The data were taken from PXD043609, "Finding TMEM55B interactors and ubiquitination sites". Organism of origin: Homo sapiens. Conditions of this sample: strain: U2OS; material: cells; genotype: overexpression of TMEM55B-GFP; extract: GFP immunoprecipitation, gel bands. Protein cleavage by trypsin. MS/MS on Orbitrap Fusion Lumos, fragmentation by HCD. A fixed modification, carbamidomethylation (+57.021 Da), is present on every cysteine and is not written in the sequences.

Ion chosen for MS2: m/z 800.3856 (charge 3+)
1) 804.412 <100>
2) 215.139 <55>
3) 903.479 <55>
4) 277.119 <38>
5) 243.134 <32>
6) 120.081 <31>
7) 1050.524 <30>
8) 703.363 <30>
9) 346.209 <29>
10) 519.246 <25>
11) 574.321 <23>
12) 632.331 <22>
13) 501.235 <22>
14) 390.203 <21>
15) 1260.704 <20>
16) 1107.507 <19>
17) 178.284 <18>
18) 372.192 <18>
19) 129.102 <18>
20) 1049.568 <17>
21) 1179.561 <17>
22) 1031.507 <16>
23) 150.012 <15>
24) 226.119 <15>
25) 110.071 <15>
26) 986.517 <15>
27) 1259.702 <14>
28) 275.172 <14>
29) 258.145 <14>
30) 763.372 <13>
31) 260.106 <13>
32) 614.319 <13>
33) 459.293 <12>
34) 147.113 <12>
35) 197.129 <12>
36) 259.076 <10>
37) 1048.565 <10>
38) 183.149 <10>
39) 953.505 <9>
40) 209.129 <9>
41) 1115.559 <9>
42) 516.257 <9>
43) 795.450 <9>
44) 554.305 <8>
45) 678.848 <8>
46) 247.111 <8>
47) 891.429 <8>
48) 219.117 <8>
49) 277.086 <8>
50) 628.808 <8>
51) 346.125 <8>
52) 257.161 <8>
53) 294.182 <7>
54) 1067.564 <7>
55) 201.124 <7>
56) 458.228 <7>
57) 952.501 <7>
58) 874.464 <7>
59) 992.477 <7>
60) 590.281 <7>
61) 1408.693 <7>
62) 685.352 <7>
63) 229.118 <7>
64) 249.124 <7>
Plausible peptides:
- EIFELMQTDLEM(ox)VTEDLAQK - 0.99
Mods: oxidation on M12 | Precursor mass error: +2.7 ppm | Intensity explained: 76% | Cleavages seen: 18 of 19 | Protein match: Ankyrin repeat and IBR domain-containing protein 1 (ANKIB1, Q9P2G1) | Protein positions: 678-697 | Order taken from the database: E1-I2
Peak annotations: [(120.081, "F immonium"), (129.102, "y1-H2O"), (147.113, "y1"), (201.124, "internal VT"), (215.139, "a2"), (219.117, "internal M(ox)V-CO"), (229.118, "internal DL"), (243.134, "b2"), (247.111, "internal M(ox)V"), (249.124, "internal FE-CO"), (257.161, "y2-H2O"), (258.145, "y2-NH3"), (259.076, "internal EM(ox)-H2O"), (260.106, "internal MQ"), (275.172, "y2"), (277.086, "internal EM(ox)"), (277.119, "internal FE"), (346.125, "internal TED"), (346.209, "y3"), (372.192, "b3-H2O"), (390.203, "b3"), (458.228, "internal QTDL"), (459.293, "y4"), (501.235, "b4-H2O"), (519.246, "b4"), (574.321, "y5"), (590.281, "y10++"), (614.319, "b5-H2O"), (632.331, "b5"), (685.352, "y6-H2O"), (703.363, "y6"), (763.372, "b6"), (804.412, "y7"), (891.429, "b7"), (903.479, "y8"), (986.517, "y9-CH4SO"), (992.477, "b8"), (1050.524, "y9"), (1107.507, "b9"), (1115.559, "y10-CH4SO"), (1179.561, "y10")]